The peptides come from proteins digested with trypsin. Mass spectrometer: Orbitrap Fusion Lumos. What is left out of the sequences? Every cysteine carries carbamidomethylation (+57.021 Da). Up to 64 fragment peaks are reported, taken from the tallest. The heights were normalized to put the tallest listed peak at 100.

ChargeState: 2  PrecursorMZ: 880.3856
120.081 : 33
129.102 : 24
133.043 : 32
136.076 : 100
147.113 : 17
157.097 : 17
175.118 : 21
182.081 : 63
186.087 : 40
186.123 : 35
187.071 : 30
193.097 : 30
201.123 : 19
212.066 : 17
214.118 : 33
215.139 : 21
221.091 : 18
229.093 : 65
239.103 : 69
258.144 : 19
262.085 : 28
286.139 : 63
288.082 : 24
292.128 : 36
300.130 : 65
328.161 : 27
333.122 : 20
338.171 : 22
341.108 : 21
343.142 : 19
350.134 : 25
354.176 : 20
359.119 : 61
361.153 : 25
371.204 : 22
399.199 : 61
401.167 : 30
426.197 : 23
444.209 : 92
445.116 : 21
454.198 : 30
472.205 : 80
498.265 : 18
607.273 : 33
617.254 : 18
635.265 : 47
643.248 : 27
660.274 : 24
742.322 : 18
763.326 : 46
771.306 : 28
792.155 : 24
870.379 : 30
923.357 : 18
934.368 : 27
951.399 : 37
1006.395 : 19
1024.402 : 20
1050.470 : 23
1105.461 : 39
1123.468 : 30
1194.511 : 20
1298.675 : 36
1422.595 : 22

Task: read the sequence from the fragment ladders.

Precursor m/z = 880.3856, charge = 2+, neutral mass = 1758.757 Da.

For the y series, read from the C-terminus and start from water plus a proton (19.018):
y1 182.081: +163.063 = Y
y2 239.103: +57.022 = G
y3 338.171: +99.068 = V
Going from the last y ion to the whole peptide (MH+): 1421.59 = an unresolved gap

Beginning at a proton (1.007), read the b ions from the N-terminus:
b? 187.071: +186.064 = a gap that may be W, or A + D, or E + G (this step gives no order)
b? 359.119: +172.048 = a gap that may be D + G (this step gives no order)
b? 472.205: +113.086 = L/I
b? 635.265: +163.060 = Y
b? 763.326: +128.061 = Q
b? 923.357: +160.031 = C(+57.02)
b? 1024.402: +101.045 = T
b? 1123.468: +99.066 = V
b? 1194.511: +71.043 = A
b? 1422.595: +228.084 = a gap that may be M + P, or N + N (this step gives no order)
Whole peptide (MH+, less water) minus the last b ion: 319.16 = a gap that may be R + Y (this step gives no order)

Result: <186.064><172.048>LYQCTVA<228.084>VGY, incomplete where a mass is shown. L is written for L/I.

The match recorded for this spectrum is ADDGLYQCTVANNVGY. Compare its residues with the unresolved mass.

AD accounts for the 186.064 gap (calc. 186.064).
DG accounts for the 172.048 gap (calc. 172.048).
NN accounts for the 228.084 gap (calc. 228.086).
Calculated mass 1758.752 Da; observed 1758.757 Da.

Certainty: high, 99%
Peak assignments:
Imm-C(cam)	133.04
Imm-Y	136.08
y(1)	182.08
b(2)	187.07
y(2)-18	221.09
y(2)	239.10
int(DGL)	286.14
int(DDG)	288.08
int(ANN)	300.13
int(NNV)	328.16
y(3)	338.17
b(4)-18	341.11
int(CTV-18)	343.14
b(4)	359.12
int(CTV)	361.15
int(VANN)	399.20
int(DDGL)	401.17
a(5)	444.21
b(5)-18	454.20
b(5)	472.21
a(6)	607.27
b(6)-18	617.25
b(6)	635.27
b(7)	763.33
b(8)	923.36
b(9)-18	1006.40
b(9)	1024.40
b(10)-18	1105.46
b(10)	1123.47
b(11)	1194.51
b(13)	1422.60